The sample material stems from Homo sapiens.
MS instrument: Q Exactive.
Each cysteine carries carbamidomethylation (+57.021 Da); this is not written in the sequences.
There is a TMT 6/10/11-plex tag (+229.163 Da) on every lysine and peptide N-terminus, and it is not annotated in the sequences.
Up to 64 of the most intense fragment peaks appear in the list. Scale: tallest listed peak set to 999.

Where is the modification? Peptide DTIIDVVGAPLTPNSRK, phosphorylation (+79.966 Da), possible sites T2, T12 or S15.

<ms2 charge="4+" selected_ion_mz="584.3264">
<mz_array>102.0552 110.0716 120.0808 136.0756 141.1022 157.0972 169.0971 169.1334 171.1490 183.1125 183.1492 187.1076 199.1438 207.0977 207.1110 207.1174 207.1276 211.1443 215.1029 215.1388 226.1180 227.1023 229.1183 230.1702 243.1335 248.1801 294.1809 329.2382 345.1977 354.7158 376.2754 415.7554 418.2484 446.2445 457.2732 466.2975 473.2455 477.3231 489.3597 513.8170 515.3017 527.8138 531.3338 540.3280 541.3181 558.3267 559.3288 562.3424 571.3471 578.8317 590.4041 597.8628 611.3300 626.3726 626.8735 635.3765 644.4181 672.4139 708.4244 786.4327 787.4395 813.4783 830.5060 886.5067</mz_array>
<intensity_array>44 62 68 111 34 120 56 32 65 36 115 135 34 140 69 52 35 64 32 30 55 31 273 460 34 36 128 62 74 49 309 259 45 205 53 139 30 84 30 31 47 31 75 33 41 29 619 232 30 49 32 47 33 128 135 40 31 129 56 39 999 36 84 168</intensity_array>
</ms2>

T12 accounts for y5^2+ at 415.7554 and y5 at 830.5060, which S15 cannot do. Supporting ion data: b2 at 446.2445, b3 at 559.3288 and b5 at 787.4395. Fit: T12, not T2. The modified site is T12, giving DTIIDVVGAPLT[+79.9663]PNSRK.

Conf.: 99%
Matched peaks: 787.4395 -> b5, 559.3288 -> b3, 230.1702 -> intact tag, 376.2754 -> y1, 229.1183 -> int(ID), 415.7554 -> y5^2+, 562.3424 -> y8-98^2+, 446.2445 -> b2, 886.5067 -> b6, 626.8735 -> y10-98^2+ M+1, 187.1076 -> int(DV-28), 672.4139 -> b4, 626.3726 -> y10-98^2+, 157.0972 -> int(VG), 183.1492 -> int(PL-28), 830.5060 -> y5, 531.3338 -> a3, 345.1977 -> b1, 171.1490 -> int(VV-28), 211.1443 -> int(PL), 169.0971 -> int(AP), 226.1180 -> int(GAP), 457.2732 -> y6-98^2+, 597.8628 -> y9-98^2+, 418.2484 -> a2, 541.3181 -> b3-18, 813.4783 -> y5-17, 199.1438 -> int(VV), 141.1022 -> int(AP-28), 611.3300 -> y8^2+, 215.1029 -> int(DV), 513.8170 -> y7-98^2+, 644.4181 -> a4, 215.1388 -> int(TI)